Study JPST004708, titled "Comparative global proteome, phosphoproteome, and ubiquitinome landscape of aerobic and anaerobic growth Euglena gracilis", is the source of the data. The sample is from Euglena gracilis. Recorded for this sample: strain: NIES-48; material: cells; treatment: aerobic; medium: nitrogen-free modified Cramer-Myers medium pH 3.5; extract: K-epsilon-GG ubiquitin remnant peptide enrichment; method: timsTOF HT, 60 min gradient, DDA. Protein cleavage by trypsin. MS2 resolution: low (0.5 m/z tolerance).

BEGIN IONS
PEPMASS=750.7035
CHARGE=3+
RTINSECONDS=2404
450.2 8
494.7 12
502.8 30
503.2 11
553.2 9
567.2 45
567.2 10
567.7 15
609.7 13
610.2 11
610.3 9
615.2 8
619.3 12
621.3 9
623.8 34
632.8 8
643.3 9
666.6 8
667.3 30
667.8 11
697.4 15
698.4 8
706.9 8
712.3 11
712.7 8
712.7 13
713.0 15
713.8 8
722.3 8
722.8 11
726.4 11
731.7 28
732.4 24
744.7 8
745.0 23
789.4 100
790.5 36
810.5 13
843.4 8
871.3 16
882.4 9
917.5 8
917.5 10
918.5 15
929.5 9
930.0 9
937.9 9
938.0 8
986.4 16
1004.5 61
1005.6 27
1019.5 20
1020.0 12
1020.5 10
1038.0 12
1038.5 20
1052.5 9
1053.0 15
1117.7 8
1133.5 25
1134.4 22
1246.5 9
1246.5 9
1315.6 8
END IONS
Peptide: DPYQEHTDFLSQGLK[GG]MVK
Reliability: high, 99%
Molecular formula: C99H152N26O32S
Calculated monoisotopic mass: 2249.0787 Da
Precursor error: +4.4 ppm
Share of listed intensity explained: 57%
Cleavages seen: 10 of 17
Protein: Small ribosomal subunit protein uS5 (A0A7L5NZR6)
Observed mass: 2249.089 Da
Peak assignments:
502.8,y8^2
567.2,b9^2
619.3,y4
623.8,b10^2
632.8,y10^2
667.3,b11^2
732.4,y5
745.0,precursor-H2O^3
789.4,y6
790.5,y6 iso1
871.3,b7
917.5,y7
937.9,y15^2 or b15^2
986.4,b8
1004.5,y8
1005.6,y8 iso1
1019.5,y16^2
1053.0,b17^2
1117.7,y9
1133.5,b9
1134.4,b9 iso1
1246.5,b10
1315.6,b11-H2O